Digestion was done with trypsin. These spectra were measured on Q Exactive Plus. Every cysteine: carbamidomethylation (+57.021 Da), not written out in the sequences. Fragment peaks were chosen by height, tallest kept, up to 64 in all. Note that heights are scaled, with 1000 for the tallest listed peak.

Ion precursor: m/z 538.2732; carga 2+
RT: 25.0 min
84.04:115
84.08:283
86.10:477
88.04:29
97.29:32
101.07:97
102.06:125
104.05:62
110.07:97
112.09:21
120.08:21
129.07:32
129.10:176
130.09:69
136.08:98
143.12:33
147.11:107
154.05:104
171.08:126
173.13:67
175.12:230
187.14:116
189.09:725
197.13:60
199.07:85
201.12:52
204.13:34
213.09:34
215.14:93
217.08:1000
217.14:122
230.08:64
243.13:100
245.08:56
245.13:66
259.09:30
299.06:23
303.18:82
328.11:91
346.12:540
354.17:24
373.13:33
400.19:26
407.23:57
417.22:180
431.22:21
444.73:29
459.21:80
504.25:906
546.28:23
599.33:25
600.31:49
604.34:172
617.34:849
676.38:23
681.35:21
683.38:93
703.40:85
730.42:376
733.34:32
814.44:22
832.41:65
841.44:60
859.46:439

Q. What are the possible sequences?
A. SEELLSNGAR, probability 99%

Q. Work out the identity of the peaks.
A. 84.04 (Imm-E-H2O), 86.10 (Imm-L/I), 101.07 (internal-GA-CO), 102.06 (Imm-E), 112.09 (Imm-R-NH3), 129.07 (internal-GA), 173.13 (internal-LS-CO), 175.12 (y1), 189.09 (a2), 199.07 (b2-H2O), 201.12 (internal-LS), 215.14 (internal-EL-CO), 217.08 (b2), 243.13 (internal-EL), 259.09 (internal-EE), 303.18 (y3), 328.11 (b3-H2O), 346.12 (b3), 400.19 (y4-NH3), 417.22 (y4), 431.22 (a4), 459.21 (b4), 504.25 (y5), 599.33 (y6-H2O), 600.31 (y6-NH3), 617.34 (y6), 730.42 (y7), 841.44 (y8-H2O), 859.46 (y8)

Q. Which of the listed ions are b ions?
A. b2, b3 and b4.